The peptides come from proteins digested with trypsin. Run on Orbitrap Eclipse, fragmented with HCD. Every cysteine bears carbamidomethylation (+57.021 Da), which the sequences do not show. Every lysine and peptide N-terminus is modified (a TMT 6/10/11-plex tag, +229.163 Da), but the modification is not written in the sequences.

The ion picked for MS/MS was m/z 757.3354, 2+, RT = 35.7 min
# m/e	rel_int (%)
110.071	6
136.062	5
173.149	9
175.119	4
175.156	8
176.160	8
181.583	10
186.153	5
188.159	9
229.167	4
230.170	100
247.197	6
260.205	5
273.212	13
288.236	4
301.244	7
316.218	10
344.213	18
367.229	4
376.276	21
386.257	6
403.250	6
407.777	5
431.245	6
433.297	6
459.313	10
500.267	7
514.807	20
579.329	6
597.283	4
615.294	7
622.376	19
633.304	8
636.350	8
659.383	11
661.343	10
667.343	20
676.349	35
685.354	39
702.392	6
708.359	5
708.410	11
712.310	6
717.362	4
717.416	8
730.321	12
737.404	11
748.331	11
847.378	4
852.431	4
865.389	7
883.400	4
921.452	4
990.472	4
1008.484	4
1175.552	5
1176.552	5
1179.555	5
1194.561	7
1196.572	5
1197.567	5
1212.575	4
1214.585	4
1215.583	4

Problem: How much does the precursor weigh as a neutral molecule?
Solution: The value is 1512.656 Da, the product of (m/z − 1.00728) and 2.

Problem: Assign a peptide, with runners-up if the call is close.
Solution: NSSDDY(+79.97)M(+15.99)K (0.90) / NSS(+79.97)DDYM(+15.99)K (0.05)

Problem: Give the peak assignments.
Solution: 230.17 = whole tag; 376.28 = y1; 344.21 = b1; 730.32 = b5-H2O; 748.33 = b5; 316.22 = a1; 459.31 = y2-CH4SO; 633.30 = b4; 615.29 = b4-H2O; 500.27 = b3-H2O; 431.25 = b2; 403.25 = a2

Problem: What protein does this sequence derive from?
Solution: Major facilitator superfamily domain-containing protein, putative (PF3D7_1203400, Q8I611), residues 919 to 926.

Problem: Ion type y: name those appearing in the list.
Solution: y1.

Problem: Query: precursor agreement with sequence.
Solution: Calculated m/z 757.3359 implies an error of -0.7 ppm.

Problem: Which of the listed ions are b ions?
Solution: b1, b2, b4 and b5.